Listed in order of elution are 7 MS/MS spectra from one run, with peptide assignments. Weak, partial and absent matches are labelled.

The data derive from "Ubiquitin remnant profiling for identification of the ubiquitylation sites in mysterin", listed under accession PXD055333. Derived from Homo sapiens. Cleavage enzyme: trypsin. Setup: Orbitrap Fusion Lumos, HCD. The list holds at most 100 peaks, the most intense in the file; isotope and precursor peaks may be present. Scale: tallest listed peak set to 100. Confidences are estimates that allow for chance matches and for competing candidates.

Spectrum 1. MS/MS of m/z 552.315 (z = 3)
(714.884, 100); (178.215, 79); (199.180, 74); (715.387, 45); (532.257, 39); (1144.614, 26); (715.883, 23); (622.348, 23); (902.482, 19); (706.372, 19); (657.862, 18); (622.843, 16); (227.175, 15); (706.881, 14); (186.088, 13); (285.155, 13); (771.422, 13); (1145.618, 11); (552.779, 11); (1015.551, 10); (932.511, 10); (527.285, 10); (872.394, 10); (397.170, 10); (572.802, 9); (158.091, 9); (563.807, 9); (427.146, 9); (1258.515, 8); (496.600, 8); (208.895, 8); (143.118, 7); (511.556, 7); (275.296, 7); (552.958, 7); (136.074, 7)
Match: LINAVELK[+114.0429]KPQC[+57.0215]K [0.50] or LINAVELKK[+114.0429]PQC[+57.0215]K [0.45]
Positional isomers that this scan does not fully resolve.
Ions assigned for the first candidate: [(532.257, "y4"), (902.482, "y6"), (1015.551, "y7"), (1144.614, "y8"), (572.802, "y8++"), (622.348, "y9++"), (657.862, "y10++"), (714.884, "y11++"), (771.422, "y12++"), (227.175, "b2"), (563.807, "y8-H2O++"), (706.372, "y11-NH3++"), (199.180, "a2"), (158.091, "internal NA-CO"), (186.088, "internal NA"), (285.155, "internal NAV"), (715.387, "y11++ M+1"), (715.883, "y11++ M+2"), (1145.618, "y8 M+1")]

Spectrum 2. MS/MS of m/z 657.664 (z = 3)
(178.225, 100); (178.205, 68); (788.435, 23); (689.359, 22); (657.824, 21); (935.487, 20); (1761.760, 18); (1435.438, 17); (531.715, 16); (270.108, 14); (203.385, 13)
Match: C[+57.0215]LHPLANETFVAK[+114.0429]DNK [0.55] or C[+57.0215]LHPLANETFVAKDNK[+114.0429] [0.05]
Positional isomers that this scan does not fully resolve.
Ions assigned for the first candidate: [(689.359, "y5"), (788.435, "y6"), (935.487, "y7")]

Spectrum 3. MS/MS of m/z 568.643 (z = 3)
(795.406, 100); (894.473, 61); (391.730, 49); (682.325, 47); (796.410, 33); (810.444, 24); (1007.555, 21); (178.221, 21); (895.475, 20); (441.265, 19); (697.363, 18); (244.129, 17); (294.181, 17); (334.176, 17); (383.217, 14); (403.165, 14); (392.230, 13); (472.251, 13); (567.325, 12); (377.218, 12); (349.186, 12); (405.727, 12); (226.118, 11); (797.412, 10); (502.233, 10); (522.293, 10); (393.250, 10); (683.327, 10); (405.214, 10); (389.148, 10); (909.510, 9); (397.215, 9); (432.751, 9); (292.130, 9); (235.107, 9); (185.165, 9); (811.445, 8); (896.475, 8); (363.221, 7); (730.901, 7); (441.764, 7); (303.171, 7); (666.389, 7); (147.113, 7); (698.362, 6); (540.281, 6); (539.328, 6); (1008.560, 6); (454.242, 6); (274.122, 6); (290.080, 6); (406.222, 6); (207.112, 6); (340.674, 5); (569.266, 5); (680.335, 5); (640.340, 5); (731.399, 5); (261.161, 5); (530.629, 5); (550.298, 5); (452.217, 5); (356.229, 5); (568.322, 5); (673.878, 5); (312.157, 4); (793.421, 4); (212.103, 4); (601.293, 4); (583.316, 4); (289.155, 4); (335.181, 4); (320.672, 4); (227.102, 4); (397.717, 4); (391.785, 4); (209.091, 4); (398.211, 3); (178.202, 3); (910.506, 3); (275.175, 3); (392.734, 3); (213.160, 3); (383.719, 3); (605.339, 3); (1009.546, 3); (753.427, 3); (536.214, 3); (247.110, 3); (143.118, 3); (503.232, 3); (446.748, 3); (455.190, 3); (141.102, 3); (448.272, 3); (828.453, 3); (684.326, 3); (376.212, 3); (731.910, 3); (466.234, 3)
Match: KDPNK[+114.0429]LVLC[+57.0215]EVFK [0.99]
Chemical formula: C76H126N20O22S
Ions assigned: [(147.113, "y1"), (294.181, "y2"), (393.250, "y3"), (522.293, "y4"), (682.325, "y5"), (795.406, "y6"), (398.211, "y6++"), (894.473, "y7"), (1007.555, "y8"), (730.901, "y11++"), (244.129, "b2"), (697.363, "b5"), (349.186, "b5++"), (810.444, "b6"), (405.727, "b6++"), (909.510, "b7"), (226.118, "b2-H2O"), (227.102, "b2-NH3"), (680.335, "b5-NH3"), (340.674, "b5-NH3++"), (793.421, "b6-NH3"), (397.215, "b6-NH3++"), (446.748, "b7-NH3++"), (185.165, "internal LV-CO"), (212.103, "internal PN"), (213.160, "internal LV"), (274.122, "internal LC[+57.0215]"), (290.080, "internal C[+57.0215]E"), (356.229, "internal K[+114.0429]L"), (389.148, "internal C[+57.0215]EV"), (403.165, "internal LC[+57.0215]E"), (454.242, "internal PNK[+114.0429]"), (502.233, "internal VLC[+57.0215]E"), (536.214, "internal C[+57.0215]EVF"), (567.325, "internal PNK[+114.0429]L"), (569.266, "internal DPNK[+114.0429]"), (666.389, "internal PNK[+114.0429]LV"), (397.717, "b6-NH3++ M+1"), (503.232, "internal VLC[+57.0215]E M+1"), (683.327, "y5 M+1"), (684.326, "y5 M+2"), (698.362, "b5 M+1"), (731.399, "y11++ M+1"), (796.410, "y6 M+1"), (797.412, "y6 M+2"), (811.445, "b6 M+1"), (895.475, "y7 M+1"), (896.475, "y7 M+2"), (910.506, "b7 M+1"), (1008.560, "y8 M+1")]

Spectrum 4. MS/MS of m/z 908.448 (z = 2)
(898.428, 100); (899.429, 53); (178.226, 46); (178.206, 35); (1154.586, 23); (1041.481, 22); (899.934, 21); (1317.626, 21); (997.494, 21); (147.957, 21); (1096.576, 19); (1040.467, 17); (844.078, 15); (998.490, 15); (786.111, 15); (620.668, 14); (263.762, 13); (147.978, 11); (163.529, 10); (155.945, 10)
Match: QDFSK[+114.0429]VVPPLDEDGR [0.60]
Ions assigned: [(898.428, "y8"), (997.494, "y9"), (1096.576, "y10"), (899.429, "y8 M+1"), (998.490, "y9 M+1")]

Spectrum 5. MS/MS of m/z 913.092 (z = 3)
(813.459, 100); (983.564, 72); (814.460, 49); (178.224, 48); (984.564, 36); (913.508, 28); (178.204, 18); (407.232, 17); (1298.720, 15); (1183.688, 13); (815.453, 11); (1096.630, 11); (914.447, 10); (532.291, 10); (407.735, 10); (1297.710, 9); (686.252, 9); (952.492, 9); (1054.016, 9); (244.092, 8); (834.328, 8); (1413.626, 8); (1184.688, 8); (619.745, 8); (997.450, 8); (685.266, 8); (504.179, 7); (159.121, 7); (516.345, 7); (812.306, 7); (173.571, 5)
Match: QDMEQAMTSSEMANSLGLPALK[+114.0429]DR [0.90]
Chemical formula: C110H185N33O42S3
Ions assigned: [(532.291, "y3"), (813.459, "y6"), (407.232, "y6++"), (983.564, "y8"), (1096.630, "y9"), (1183.688, "y10"), (1297.710, "y11"), (952.492, "y17++"), (244.092, "b2"), (504.179, "b4"), (834.328, "b7"), (685.266, "b6-H2O"), (686.252, "b6-NH3"), (407.735, "y6++ M+1"), (814.460, "y6 M+1"), (984.564, "y8 M+1"), (1184.688, "y10 M+1")]

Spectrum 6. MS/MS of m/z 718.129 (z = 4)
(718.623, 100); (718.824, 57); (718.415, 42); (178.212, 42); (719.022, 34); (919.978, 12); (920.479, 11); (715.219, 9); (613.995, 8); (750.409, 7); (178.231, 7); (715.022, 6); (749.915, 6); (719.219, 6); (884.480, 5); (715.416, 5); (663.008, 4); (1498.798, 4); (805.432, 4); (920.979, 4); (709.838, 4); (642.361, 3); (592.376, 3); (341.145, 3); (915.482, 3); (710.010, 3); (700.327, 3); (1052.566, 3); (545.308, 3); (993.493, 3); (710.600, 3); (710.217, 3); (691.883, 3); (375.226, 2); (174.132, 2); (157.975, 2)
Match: IK[+114.0429]SQALEFPDQPDIAEDLKDLITR [0.60]
Ions assigned: [(1498.798, "y13"), (749.915, "y13++"), (919.978, "y16++"), (993.493, "y17++"), (642.361, "b5"), (884.480, "b7"), (805.432, "y14-NH3++"), (341.145, "internal PDQ"), (920.479, "y16++ M+1"), (920.979, "y16++ M+2")]

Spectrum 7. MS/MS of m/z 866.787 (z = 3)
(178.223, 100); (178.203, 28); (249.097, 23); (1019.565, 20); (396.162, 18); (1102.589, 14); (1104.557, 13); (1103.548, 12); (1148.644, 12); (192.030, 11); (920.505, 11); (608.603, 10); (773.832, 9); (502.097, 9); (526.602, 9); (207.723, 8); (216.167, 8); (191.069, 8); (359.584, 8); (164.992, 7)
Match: [-17.0265]-QHFPATPLLDYALEVEK[+114.0429]ITTSK [0.60]
Ions assigned: [(920.505, "y7"), (1019.565, "y8"), (249.097, "b2"), (396.162, "b3"), (1103.548, "b10"), (1104.557, "b10 M+1")]